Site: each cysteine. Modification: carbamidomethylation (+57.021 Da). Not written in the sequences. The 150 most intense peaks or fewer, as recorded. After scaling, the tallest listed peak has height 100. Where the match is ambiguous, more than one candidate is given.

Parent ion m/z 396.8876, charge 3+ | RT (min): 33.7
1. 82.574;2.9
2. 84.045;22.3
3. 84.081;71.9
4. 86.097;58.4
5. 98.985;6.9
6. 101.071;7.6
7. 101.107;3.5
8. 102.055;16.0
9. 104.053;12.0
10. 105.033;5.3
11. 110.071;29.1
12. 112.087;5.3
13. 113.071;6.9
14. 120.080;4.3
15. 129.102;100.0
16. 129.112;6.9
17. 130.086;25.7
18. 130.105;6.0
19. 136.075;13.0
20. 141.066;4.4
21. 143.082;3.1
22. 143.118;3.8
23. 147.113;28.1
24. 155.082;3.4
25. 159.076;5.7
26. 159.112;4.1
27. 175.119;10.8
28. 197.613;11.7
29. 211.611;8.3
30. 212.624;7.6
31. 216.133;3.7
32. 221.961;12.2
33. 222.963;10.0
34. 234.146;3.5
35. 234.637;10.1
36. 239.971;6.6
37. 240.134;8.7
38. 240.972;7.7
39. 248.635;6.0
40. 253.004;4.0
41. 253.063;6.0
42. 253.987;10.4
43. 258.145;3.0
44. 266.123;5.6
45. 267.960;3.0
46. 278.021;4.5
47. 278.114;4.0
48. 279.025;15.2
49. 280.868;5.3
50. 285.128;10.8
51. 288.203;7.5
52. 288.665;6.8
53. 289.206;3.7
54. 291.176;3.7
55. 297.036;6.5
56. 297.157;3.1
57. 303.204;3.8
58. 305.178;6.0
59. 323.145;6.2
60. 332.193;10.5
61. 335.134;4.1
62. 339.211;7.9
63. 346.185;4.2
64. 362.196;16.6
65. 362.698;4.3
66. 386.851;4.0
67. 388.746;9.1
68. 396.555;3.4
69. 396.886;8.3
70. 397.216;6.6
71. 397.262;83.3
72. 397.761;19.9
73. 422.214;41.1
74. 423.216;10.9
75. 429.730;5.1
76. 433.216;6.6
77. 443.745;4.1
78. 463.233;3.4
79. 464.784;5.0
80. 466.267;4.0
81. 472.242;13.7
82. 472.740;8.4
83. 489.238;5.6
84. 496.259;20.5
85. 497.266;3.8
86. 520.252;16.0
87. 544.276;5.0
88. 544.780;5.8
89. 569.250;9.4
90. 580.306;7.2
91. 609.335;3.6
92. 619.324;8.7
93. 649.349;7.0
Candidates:
- TRTHINYGVK - very strong
Mods: none | Calculated mass: 1187.6411 Da | Backbone bonds with an ion: 6 of 9 | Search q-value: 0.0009 | Cleavage: one end was not made by the enzyme | Residues the ladder does not order: T1-H4
What each peak is: y1 = 147.11; y3 = 303.20; y4 = 466.27; y5 = 580.31; b4 = 496.26; b4^2 = 248.64; b5 = 609.34; b5^2 = 305.18; b6^2 = 362.20; b8^2 = 472.24; y1-18 = 129.10; y1-17 = 130.09; b8-18^2 = 463.23; precursor^3 = 396.89; int NYG = 335.13; imm K-17 = 84.08; imm L/I = 86.10; imm K = 101.11; imm H = 110.07; imm R-17 = 112.09; imm R = 129.11; imm Y = 136.08; y1-18 isotope = 130.11; b6^2 isotope = 362.70; precursor^3 isotope = 397.22; b8^2 isotope = 472.74; b4 isotope = 497.27

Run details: Species listed for the study: Homo sapiens and Mus musculus. Protein digestion was performed with trypsin. Recorded on Q Exactive.